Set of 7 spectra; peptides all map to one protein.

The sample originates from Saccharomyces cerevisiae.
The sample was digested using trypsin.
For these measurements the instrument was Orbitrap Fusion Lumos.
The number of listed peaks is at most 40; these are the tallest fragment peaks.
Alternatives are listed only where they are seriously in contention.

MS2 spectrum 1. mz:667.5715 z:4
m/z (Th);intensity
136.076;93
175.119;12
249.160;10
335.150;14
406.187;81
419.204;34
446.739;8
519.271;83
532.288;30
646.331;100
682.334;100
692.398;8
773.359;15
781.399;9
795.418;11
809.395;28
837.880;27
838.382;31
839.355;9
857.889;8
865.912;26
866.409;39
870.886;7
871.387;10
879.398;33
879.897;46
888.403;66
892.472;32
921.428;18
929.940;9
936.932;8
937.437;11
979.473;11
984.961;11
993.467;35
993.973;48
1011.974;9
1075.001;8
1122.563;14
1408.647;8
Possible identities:
#1 RFDINYQDNELHETPLYLAC(cam)R (confidence 0.99)
Fragment assignments: y1 = 175.119; y2 = 335.150; y3 = 406.187; y4 = 519.271; y5 = 682.334; y6 = 795.418; y7 = 892.472; y7++ = 446.739; y9 = 1122.563; y14++ = 865.912; y15++ = 929.940; b3 = 419.204; b4 = 532.288; b5 = 646.331; b6 = 809.395; b11 = 1408.647; b12++ = 773.359; b13++ = 837.880; b14++ = 888.403; b15++ = 936.932; b16++ = 993.467; b17++ = 1075.001; y15-NH3++ = 921.428; b14-H2O++ = 879.398; b14-NH3++ = 879.897; b16-NH3++ = 984.961; a6 = 781.399; imm. Y = 136.076; b13++ iso1 = 838.382; y14++ iso1 = 866.409; b15++ iso1 = 937.437; b16++ iso1 = 993.973

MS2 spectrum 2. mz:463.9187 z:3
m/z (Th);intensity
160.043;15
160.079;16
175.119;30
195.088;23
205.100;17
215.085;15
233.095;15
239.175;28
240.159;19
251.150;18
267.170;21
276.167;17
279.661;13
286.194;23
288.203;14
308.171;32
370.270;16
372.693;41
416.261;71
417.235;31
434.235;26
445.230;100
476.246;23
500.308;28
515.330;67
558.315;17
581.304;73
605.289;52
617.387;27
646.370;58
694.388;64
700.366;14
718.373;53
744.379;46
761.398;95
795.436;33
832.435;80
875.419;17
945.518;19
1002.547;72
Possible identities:
#1 GHLHIADMVQIR (confidence 0.99)
Fragment assignments: y1 = 175.119; y2 = 288.203; y3 = 416.261; y4 = 515.330; y5 = 646.370; y6 = 761.398; y7 = 832.435; y8 = 945.518; b2 = 195.088; b3 = 308.171; b4 = 445.230; b5 = 558.315; b5++ = 279.661; b7 = 744.379; b7++ = 372.693; b8 = 875.419; a4 = 417.235; int. HL = 251.150

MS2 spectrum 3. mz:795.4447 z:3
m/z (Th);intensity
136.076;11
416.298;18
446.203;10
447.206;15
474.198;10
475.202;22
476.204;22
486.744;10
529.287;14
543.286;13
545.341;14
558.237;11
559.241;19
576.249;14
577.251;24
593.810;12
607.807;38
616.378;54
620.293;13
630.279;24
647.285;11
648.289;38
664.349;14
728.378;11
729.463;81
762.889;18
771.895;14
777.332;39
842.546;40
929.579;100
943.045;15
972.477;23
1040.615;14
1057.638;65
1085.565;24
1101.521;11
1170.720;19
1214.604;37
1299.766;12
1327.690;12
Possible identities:
#1 LSYHKDDLIEIQSILAELRK (confidence 0.99)
Fragment assignments: y3 = 416.298; y4 = 545.341; y5 = 616.378; y6 = 729.463; y7 = 842.546; y8 = 929.579; y9 = 1057.638; y10 = 1170.720; y11 = 1299.766; b8 = 972.477; b8++ = 486.744; b9 = 1085.565; b9++ = 543.286; b10 = 1214.604; b10++ = 607.807; b11 = 1327.690; b11++ = 664.349; b12++ = 728.378; b13++ = 771.895; y9-NH3 = 1040.615; b13-H2O++ = 762.889; imm. Y = 136.076

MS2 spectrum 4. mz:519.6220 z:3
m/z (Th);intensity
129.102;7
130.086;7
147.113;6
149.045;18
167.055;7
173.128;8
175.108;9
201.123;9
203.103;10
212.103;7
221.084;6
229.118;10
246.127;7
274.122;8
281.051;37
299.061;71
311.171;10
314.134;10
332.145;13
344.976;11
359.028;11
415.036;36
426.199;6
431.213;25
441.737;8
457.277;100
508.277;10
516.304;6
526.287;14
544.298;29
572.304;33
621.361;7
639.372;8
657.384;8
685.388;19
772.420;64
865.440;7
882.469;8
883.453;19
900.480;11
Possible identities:
#1 TTEVLLQSLDPNVK (confidence 0.99)
Fragment assignments: y1 = 147.113; y4 = 457.277; y5 = 572.304; y6 = 685.388; y7 = 772.420; y8 = 900.480; b2 = 203.103; b3 = 332.145; b4 = 431.213; b5 = 544.298; b6 = 657.384; y1-H2O = 129.102; y1-NH3 = 130.086; y8-H2O = 882.469; y8-NH3 = 883.453; y8-H2O++ = 441.737; b3-H2O = 314.134; b5-H2O = 526.287; b6-H2O = 639.372; a2 = 175.108; a5 = 516.304; int. SL-CO = 173.128; int. SL = 201.123; int. PN = 212.103; int. EV = 229.118; int. PNV = 311.171; int. DPNV = 426.199

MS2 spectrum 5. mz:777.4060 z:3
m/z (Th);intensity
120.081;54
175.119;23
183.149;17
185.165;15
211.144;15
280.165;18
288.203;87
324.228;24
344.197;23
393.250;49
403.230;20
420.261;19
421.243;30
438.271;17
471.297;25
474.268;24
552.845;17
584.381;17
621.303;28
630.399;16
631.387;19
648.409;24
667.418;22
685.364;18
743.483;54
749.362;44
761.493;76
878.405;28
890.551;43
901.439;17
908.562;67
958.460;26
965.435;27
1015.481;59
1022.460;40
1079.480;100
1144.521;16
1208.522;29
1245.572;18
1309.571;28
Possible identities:
#1 QPVIPILFLTEGGSEQM(ox)ADLR (confidence 0.99)
Fragment assignments: y1 = 175.119; y2 = 288.203; y3 = 403.230; y4 = 474.268; y5 = 621.303; y6 = 749.362; y7 = 878.405; y8 = 965.435; y9 = 1022.460; y10 = 1079.480; y11 = 1208.522; y12 = 1309.571; b4 = 438.271; b6 = 648.409; b7 = 761.493; b8 = 908.562; y6-CH4SO = 685.364; y8-CH4SO = 901.439; y9-CH4SO = 958.460; y10-CH4SO = 1015.481; y11-CH4SO = 1144.521; y12-CH4SO = 1245.572; b4-H2O = 420.261; b4-NH3 = 421.243; b6-H2O = 630.399; b6-NH3 = 631.387; b7-H2O = 743.483; b8-H2O = 890.551; int. IP-CO = 183.149; int. IP = 211.144; int. IPI = 324.228; int. PILF = 471.297; int. PILFL = 584.381; imm. F = 120.081

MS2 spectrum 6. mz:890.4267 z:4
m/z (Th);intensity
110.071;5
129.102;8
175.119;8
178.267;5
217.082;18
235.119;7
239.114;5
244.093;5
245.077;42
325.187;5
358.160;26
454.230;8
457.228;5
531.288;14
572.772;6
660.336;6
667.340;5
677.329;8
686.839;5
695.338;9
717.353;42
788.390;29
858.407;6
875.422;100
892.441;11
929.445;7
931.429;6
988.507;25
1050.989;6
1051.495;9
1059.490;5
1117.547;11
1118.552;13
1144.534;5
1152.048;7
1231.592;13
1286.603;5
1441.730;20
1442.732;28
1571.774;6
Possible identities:
#1 DELVTHPHSQLNSGSEEKEPLNEISAGELNER (confidence 0.99)
Fragment assignments: y1 = 175.119; y4 = 531.288; y5 = 660.336; y6 = 717.353; y7 = 788.390; y8 = 875.422; y9 = 988.507; y10 = 1117.547; y11 = 1231.592; y13 = 1441.730; b2 = 245.077; b3 = 358.160; b4 = 457.228; b6 = 695.338; b8 = 929.445; b10 = 1144.534; b10++ = 572.772; b19++ = 1059.490; b6-H2O = 677.329; a2 = 217.082; a6 = 667.340; int. HP = 235.119; int. TH = 239.114; int. NE = 244.093; int. PLN = 325.187; int. EPLN = 454.230; imm. H = 110.071; y10 iso1 = 1118.552; y13 iso1 = 1442.732

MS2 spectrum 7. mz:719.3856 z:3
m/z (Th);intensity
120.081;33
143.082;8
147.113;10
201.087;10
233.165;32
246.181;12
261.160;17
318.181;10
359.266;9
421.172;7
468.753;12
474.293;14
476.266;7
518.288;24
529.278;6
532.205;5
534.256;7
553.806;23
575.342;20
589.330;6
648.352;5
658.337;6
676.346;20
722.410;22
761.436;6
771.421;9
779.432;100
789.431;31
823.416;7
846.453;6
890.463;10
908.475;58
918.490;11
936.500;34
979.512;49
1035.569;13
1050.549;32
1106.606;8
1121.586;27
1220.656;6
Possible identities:
#1 LFGWTAIFVAAAEGFTDIVK (confidence 0.99)
Fragment assignments: y1 = 147.113; y2 = 246.181; y3 = 359.266; y4 = 474.293; y5 = 575.342; y6 = 722.410; y7 = 779.432; y8 = 908.475; y9 = 979.512; y10 = 1050.549; y11 = 1121.586; y12 = 1220.656; b2 = 261.160; b3 = 318.181; b6 = 676.346; b7 = 789.431; b8 = 936.500; b9 = 1035.569; b10 = 1106.606; y8-H2O = 890.463; b6-H2O = 658.337; b7-H2O = 771.421; b8-H2O = 918.490; a2 = 233.165; a6 = 648.352; a7 = 761.436; int. AA = 143.082; int. AE = 201.087; int. GFTD = 421.172; imm. F = 120.081

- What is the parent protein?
  Glycerophosphocholine phosphodiesterase GDE1 (GDE1, Q02979).

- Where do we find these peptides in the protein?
  LSYHKDDLIEIQSILAELRK (157-176), TTEVLLQSLDPNVK (488-501), RFDINYQDNELHETPLYLACR (528-548), LFGWTAIFVAAAEGFTDIVK (571-590), GHLHIADMVQIR (617-628), DELVTHPHSQLNSGSEEKEPLNEISAGELNER (629-660), QPVIPILFLTEGGSEQMADLR (1118-1138).

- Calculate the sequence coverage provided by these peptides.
  Sequence coverage is 11% (140 of 1223 residues).